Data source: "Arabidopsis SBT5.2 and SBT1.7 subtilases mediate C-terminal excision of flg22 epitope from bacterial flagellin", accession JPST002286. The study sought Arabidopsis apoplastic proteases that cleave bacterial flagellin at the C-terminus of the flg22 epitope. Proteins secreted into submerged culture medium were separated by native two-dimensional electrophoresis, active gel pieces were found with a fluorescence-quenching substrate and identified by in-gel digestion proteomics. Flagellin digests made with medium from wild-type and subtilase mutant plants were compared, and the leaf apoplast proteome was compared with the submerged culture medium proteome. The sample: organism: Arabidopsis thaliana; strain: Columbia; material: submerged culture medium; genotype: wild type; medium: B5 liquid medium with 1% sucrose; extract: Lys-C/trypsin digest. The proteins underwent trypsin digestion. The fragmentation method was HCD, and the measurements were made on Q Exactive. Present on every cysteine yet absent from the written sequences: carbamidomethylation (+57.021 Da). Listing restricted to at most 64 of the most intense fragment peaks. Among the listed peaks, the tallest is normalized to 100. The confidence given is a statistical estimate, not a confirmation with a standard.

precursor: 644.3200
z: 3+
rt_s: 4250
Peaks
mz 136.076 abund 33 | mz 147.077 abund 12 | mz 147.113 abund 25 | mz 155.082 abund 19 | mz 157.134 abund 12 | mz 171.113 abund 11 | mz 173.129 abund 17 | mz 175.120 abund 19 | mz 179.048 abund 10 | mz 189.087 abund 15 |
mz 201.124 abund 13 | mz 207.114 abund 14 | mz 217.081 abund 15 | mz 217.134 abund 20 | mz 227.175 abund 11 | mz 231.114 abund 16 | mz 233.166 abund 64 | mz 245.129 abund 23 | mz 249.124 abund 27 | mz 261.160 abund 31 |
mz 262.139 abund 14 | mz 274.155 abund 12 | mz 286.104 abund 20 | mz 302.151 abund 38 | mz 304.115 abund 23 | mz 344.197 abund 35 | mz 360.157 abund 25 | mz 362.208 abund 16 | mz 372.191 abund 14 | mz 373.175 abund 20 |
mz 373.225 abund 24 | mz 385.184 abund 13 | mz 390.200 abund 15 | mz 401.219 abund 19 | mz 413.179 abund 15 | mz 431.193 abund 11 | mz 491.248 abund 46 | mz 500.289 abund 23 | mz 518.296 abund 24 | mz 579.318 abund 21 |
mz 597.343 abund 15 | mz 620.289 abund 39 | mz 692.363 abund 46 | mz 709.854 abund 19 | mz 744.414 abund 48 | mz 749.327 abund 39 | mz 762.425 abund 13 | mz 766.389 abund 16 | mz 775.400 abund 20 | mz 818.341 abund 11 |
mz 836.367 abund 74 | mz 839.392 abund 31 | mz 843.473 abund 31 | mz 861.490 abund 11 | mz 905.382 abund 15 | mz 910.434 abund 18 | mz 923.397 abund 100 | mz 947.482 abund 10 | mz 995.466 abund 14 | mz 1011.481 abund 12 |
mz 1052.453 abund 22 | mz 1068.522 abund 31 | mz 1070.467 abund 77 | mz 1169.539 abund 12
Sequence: LFTVGPFVFSSEETQDK
Confidence in the match: 99%
Elemental formula: C89H131N19O29
Calculated mass: 1929.9360 Da
Observed mass: 1929.938 Da
Order taken from the database: L1-F2, V4-G5, P6-F7
Explained peaks: y1 at 147.113; y2 at 262.139; y3 at 390.200; y4 at 491.248; y5 at 620.289; y6 at 749.327; y7 at 836.367; y8 at 923.397; y9 at 1070.467; y10 at 1169.539; b2 at 261.160; b3 at 362.208; b5 at 518.296; b7 at 762.425; b8 at 861.490; y3-18 at 372.191; y3-17 at 373.175; y8-18 at 905.382; y9-18 at 1052.453; b3-18 at 344.197; b5-18 at 500.289; b6-18 at 597.343; b7-18 at 744.414; b8-18 at 843.473; a2 at 233.166; internal GP at 155.082; internal TV-28 at 173.129; internal SE-28 at 189.087; internal TV at 201.124; internal SE at 217.081; internal PF-28 at 217.134; internal FT-18 at 231.114; internal PF at 245.129; internal FT at 249.124; internal SSE-18 at 286.104; internal GPF at 302.151; internal SSE at 304.115; internal VGPF at 401.219